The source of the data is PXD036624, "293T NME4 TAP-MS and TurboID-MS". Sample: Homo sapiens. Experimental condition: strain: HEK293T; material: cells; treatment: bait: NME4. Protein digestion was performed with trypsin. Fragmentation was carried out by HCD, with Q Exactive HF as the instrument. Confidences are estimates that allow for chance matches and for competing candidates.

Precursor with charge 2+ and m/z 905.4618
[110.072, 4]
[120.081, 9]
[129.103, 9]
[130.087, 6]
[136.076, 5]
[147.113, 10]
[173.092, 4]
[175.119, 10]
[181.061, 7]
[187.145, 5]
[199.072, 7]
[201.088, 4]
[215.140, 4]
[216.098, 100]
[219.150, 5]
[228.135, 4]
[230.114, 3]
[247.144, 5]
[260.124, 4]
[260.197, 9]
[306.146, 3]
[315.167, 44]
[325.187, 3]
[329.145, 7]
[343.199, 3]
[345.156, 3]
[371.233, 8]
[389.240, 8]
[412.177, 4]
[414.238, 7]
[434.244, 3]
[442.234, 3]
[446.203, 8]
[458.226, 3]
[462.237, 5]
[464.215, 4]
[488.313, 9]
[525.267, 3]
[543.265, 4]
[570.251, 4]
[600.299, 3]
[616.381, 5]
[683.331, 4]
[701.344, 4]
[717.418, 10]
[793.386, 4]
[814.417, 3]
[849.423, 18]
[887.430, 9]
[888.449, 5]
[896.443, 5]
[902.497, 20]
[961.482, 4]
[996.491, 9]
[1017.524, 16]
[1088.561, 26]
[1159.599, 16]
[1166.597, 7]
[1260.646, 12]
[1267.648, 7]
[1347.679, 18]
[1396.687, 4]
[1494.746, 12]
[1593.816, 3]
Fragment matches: 849.423 is y_8; 175.119 is y_1; 120.081 is F immonium; 996.491 is y_9; 1267.648 is y_12; 1166.597 is y_11; 896.443 is precursor-H2O++; 961.482 is b_9; 1396.687 is y_13; 543.265 is b_5; 814.417 is b_8
Rank 1: KGPMETGLFPGSNATFR (probable, 90%)
Mods: none | Formula: C80H124N22O24S | Explained intensity: 14% | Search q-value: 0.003 | Order not fixed by the main ion series: K1-M4, G7-L8, P10-F16
Probably co-isolated: SQVFSTAADGQTQVEIK/2 at m/z 904.95, with 147.113 is y_1; 216.098 is b_2; 260.197 is y_2; 315.167 is b_3; 389.240 is y_3; 462.237 is b_4; 717.418 is y_6; 902.497 is y_8; 1017.524 is y_9; 1088.561 is y_10; 1159.599 is y_11; 1260.646 is y_12; 1347.679 is y_13; 1494.746 is y_14; 1593.816 is y_15